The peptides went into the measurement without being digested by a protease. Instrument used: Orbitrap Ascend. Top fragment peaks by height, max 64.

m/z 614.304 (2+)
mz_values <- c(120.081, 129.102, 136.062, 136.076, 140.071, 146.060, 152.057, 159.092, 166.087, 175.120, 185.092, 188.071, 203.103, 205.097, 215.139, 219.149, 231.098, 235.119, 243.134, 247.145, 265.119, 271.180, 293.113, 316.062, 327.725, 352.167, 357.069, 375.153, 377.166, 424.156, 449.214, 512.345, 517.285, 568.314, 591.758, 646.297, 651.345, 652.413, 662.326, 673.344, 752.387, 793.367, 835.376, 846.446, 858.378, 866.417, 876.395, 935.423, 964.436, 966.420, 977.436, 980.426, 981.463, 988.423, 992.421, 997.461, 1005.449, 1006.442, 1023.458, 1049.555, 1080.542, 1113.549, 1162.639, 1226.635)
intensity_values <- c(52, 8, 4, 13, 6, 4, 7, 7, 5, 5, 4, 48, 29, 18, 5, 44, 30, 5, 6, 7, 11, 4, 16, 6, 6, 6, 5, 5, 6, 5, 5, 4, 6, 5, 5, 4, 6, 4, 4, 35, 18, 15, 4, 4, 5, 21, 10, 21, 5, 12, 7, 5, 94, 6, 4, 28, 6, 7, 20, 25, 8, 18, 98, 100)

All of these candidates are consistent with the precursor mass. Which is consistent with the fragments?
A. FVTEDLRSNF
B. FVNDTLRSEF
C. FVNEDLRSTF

Chosen: B (FVNDTLRSEF). Ion types: b and y; matched: 4 for A, 7 for B and 4 for C.

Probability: 99%
Assignments: {"981.463": "y(8)", "120.081": "immonium F", "219.149": "a(2)", "752.387": "y(6)", "1080.542": "y(9)", "247.145": "b(2)", "651.345": "y(5)", "964.436": "y(8)-17", "166.087": "y(1)", "846.446": "b(7)"}